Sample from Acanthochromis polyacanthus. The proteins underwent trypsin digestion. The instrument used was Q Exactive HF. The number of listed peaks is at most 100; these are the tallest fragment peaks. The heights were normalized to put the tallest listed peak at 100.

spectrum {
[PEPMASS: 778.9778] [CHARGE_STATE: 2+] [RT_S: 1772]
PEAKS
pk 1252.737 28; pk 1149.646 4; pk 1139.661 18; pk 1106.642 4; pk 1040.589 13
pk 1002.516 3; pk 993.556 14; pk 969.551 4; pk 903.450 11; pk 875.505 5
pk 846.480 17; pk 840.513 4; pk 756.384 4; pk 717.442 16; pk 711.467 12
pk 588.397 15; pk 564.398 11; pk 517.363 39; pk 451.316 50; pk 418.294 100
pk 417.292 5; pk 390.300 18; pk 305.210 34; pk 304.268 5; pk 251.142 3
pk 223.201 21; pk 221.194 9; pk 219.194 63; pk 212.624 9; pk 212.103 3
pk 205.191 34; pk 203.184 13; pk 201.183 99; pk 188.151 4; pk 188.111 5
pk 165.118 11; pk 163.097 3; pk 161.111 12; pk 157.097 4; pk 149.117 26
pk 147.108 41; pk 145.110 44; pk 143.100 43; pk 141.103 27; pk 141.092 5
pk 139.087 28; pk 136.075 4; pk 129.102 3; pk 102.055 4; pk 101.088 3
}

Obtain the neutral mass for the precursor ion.
Evaluating 2 × (m/z − 1.00728) gives 1555.941 Da.

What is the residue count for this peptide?
Residue count: 8.

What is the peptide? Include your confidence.
[+304.2054]-IVAEEFLK[+304.2054] (near certain, 99%)

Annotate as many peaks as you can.
102.055,immonium E
305.210,intact tag
390.300,a1
418.294,b1
451.316,y1
517.363,b2
564.398,y2
588.397,b3
711.467,y3
717.442,b4
840.513,y4
846.480,b5
969.551,y5
993.556,b6
1040.589,y6
1106.642,b7
1139.661,y7

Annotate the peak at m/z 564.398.
Ion y2 is the peak at m/z 564.398: the last 2 residues (LK), charge 1+.